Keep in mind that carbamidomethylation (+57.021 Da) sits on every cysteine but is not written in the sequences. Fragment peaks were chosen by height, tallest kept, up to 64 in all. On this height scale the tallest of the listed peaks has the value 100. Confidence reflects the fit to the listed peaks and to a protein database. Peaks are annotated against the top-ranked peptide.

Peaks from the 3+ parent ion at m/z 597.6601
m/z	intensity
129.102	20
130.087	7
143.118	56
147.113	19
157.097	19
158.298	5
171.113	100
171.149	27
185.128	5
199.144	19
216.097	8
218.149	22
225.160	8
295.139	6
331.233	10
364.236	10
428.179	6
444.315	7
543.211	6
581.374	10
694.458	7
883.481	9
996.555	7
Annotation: y1-H2O at 129.102 | y1-NH3 at 130.087 | a2 at 143.118 | y1 at 147.113 | b2 at 171.113 | internal IA at 185.128 | internal SQ at 216.097 | y2 at 218.149 | y3 at 331.233 | internal LHI at 364.236 | internal PSQD at 428.179 | y4 at 444.315 | y5 at 581.374 | y6 at 694.458
Top hit: VAVPSQDDADVLHIIAK, 0.90
PTMs: none
Formula: C79H131N21O26
Theoretical neutral mass: 1789.9574 Da
Mass error: +0.6 ppm
Cleavages seen: 7 of 16
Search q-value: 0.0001
Observed mass: 1789.958 Da
Order not fixed by the main ion series: V1-A2, V3-V11

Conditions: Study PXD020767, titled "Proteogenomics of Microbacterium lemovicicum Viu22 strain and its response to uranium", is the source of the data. Species sampled: Microbacterium sp. LEw-1055. Experimental condition: strain: Viu22. Proteolytic enzyme: trypsin. The instrument used was Q Exactive HF.